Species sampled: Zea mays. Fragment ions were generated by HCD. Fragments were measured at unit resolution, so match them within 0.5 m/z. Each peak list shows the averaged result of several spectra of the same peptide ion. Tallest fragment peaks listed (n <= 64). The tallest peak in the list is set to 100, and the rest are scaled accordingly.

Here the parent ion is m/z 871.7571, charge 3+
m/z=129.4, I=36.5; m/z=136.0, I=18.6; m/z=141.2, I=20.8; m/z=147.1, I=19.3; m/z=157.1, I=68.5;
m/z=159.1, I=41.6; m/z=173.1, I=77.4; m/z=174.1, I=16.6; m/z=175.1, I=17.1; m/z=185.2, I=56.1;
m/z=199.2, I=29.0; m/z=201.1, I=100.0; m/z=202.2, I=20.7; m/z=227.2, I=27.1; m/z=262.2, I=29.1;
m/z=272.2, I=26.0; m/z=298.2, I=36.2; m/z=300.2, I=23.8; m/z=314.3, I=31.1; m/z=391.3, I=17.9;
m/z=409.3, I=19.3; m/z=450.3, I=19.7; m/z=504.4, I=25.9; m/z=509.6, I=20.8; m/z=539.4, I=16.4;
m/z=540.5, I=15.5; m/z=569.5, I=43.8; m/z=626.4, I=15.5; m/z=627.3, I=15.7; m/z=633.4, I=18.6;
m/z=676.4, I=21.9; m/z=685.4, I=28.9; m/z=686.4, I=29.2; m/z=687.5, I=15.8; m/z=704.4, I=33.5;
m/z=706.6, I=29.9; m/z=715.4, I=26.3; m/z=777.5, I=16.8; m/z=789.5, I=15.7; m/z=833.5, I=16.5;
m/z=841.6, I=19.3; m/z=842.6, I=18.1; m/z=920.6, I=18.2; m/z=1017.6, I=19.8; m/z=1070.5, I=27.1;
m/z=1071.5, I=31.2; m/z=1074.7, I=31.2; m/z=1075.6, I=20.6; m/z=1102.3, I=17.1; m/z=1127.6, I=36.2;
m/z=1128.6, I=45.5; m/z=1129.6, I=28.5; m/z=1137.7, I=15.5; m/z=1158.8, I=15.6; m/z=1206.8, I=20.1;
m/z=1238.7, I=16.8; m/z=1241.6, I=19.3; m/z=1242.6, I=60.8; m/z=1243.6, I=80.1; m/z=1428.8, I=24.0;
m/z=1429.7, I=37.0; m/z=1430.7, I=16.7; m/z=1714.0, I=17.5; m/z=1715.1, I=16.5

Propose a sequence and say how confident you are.
ALLIDLFHSALDDDGPSEAELEDK (very strong, 99%)

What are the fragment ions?
y1 = 147.1, a2 = 157.1, b2 = 185.2, y2 = 262.2, b3 = 298.2, y3 = 391.3, y4 = 504.4, y9(2+) = 509.6, y5 = 633.4, y6-H2O = 686.4, y6-H2O M+1 = 687.5, y6 = 704.4, y7 = 833.5, y8 = 920.6, y9 = 1017.6, y10 = 1074.7, y10 M+1 = 1075.6, y20(2+) = 1102.3, y21(2+) = 1158.8